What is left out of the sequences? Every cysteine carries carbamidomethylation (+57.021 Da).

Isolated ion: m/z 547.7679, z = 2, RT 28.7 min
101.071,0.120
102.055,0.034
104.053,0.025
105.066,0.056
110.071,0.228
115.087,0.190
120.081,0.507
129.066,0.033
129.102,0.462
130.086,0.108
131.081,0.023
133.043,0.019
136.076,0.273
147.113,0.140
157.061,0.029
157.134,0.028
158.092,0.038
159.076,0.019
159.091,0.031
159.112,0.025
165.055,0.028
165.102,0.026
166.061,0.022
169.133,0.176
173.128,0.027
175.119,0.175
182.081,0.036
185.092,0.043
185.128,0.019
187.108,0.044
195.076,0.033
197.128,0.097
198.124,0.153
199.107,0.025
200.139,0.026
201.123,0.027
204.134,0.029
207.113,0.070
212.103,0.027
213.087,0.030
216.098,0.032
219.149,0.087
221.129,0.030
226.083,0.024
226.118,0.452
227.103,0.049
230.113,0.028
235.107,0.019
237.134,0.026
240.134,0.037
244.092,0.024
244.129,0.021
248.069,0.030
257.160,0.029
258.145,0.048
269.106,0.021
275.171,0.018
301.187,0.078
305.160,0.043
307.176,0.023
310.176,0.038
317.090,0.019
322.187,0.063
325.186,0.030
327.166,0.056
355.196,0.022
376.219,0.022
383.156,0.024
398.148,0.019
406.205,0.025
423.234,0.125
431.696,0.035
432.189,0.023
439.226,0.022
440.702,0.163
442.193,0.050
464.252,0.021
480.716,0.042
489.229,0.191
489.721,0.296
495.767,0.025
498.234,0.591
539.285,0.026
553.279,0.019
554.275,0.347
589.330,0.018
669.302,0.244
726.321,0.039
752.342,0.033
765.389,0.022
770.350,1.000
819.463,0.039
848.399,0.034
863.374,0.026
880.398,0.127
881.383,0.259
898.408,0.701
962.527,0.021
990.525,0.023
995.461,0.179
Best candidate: VPQTDMTFR - confident, 99%
Mods: none
Chemical formula: C47H75N13O15S
Precursor error: -1.3 ppm
Matched intensity: 66%
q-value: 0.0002
Protein's organism: Homo sapiens
Precursor neutral mass: 1093.521 Da
Ions assigned: 101.07 = imm. Q | 104.05 = imm. M | 120.08 = imm. F | 158.09 = y1-NH3 | 169.13 = a2 | 175.12 = y1 | 197.13 = b2 | 198.12 = internal PQ-CO | 212.10 = internal QT-H2O | 226.12 = internal PQ | 230.11 = internal QT | 305.16 = y2-NH3 | 307.18 = b3-H2O | 322.19 = y2 | 325.19 = b3 | 327.17 = internal PQT | 406.21 = y3-NH3 | 423.23 = y3 | 440.70 = y7-H2O++ | 442.19 = internal PQTD | 489.23 = y8-H2O++ | 489.72 = y8-NH3++ | 498.23 = y8++ | 554.28 = y4 | 669.30 = y5 | 752.34 = y6-H2O | 770.35 = y6 | 880.40 = y7-H2O | 881.38 = y7-NH3 | 898.41 = y7 | 995.46 = y8

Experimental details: The study covers Homo sapiens and Mycobacterium tuberculosis H37Rv. Sample details: material: exhaled breath condensate; extract: total protein, trypsin digest. Protease used: trypsin. Mass spectrometer used: Q Exactive HF-X.